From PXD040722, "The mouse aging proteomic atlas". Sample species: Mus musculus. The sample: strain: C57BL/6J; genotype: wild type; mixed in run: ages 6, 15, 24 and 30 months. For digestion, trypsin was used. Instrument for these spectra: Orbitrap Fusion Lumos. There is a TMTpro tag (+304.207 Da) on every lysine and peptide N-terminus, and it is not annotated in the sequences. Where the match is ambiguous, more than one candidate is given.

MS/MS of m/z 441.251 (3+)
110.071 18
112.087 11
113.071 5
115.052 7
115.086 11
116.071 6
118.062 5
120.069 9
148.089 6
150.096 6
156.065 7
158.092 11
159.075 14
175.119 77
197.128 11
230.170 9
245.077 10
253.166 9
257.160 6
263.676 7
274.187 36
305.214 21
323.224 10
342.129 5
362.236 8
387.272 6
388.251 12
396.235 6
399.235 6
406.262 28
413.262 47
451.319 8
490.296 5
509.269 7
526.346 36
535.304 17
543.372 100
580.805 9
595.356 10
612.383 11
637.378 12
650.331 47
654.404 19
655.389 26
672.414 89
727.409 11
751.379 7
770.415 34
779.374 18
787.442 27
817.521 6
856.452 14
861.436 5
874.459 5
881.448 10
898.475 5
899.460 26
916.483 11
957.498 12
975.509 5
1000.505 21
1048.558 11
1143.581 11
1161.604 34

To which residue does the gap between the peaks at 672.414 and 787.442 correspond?
Subtraction gives 115.028, which matches the residue mass of aspartate (D) (115.027).

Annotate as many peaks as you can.
* 175.119 = y_1 +R
* 274.187 = y_2 +V
* 543.372 = y_4 +LR
* 672.414 = y_5 +E
* 787.442 = y_6 +D
* 916.483 = y_7 +E
* 406.262 = b_1 +T
* 535.304 = b_2 +E
* 650.331 = b_3 +D
* 779.374 = b_4 +E
* 1048.558 = b_6 +LR
* 158.092 = y_1-NH3
* 257.160 = y_2-NH3
* 413.262 = y_3-NH3
* 526.346 = y_4-NH3
* 263.676 = y_4-NH3++
* 654.404 = y_5-H2O
* 655.389 = y_5-NH3
* 770.415 = y_6-NH3
* 898.475 = y_7-H2O
* 899.460 = y_7-NH3
* 751.379 = a_4
* 245.077 = internal ED
* 399.235 = internal ELR
* 112.087 = Imm-R-NH3
* 305.214 = intact tag

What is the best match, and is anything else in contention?
TEDELRVR
Confidence in the match: 99%
Runners-up: none found

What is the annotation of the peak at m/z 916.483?
m/z 916.483 is assigned as y_7, that is, the last 7 residues (EDELRVR), charge 1+.